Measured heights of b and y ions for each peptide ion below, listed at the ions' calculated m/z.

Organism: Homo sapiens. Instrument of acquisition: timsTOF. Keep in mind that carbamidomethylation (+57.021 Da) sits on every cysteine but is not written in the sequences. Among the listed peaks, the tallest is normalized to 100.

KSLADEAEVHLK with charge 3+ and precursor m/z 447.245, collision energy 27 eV
* [397.256,99] "y3"
* [400.255,97] "b4"
* [472.240,49] "b9^2+"
* [496.324,22] "y4"
* [515.282,77] "b5"
* [540.770,98] "b10^2+"
* [606.317,87] "y11^2+"
* [625.367,39] "y5"
* [644.325,100] "b6"
* [696.404,81] "y6"
* [715.362,60] "b7"
* [825.446,60] "y7"
* [940.473,69] "y8"

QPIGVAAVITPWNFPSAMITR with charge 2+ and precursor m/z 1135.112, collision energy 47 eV
* [339.203,86] "b3"
* [495.293,100] "b5"
* [520.291,58] "y4"
* [566.330,65] "b6"
* [637.367,70] "b7"
* [736.435,65] "b8"
* [775.413,74] "y7"
* [849.519,80] "b9"
* [922.482,53] "y8"
* [950.567,85] "b10"
* [1319.656,49] "y11"
* [1420.704,38] "y12"
* [1632.857,56] "y14"

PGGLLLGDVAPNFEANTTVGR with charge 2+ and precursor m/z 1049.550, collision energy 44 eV
* [325.187,40] "b4"
* [551.355,43] "b6"
* [647.347,73] "y6"
* [718.384,66] "y7"
* [723.404,100] "b8"
* [822.472,71] "b9"
* [847.427,26] "y8"
* [893.509,83] "b10"
* [1108.538,47] "y10"
* [1205.591,35] "y11"
* [1276.628,99] "y12"
* [1375.696,32] "y13"
* [1565.796,44] "b16"

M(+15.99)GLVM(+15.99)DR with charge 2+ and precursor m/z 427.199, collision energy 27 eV
* [205.064,40] "b2"
* [318.148,53] "b3"
* [417.217,21] "b4"
* [437.181,33] "y3"
* [536.250,56] "y4"
* [649.334,25] "y5"
* [706.355,100] "y6"

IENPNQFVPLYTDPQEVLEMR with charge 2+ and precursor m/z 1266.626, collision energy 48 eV
* [306.159,67] "y2"
* [435.202,51] "y3"
* [548.286,80] "y4"
* [843.400,100] "b7"
* [942.468,37] "b8"
* [1416.716,68] "b12"
* [1590.783,35] "y13"

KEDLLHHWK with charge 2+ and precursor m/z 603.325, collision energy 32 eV
* [258.145,73] "b2"
* [373.172,53] "b3"
* [486.256,31] "b4"
* [599.340,100] "b5"
* [607.310,46] "y4"
* [720.394,51] "y5"
* [833.478,59] "y6"
* [873.458,19] "b7"
* [948.505,67] "y7"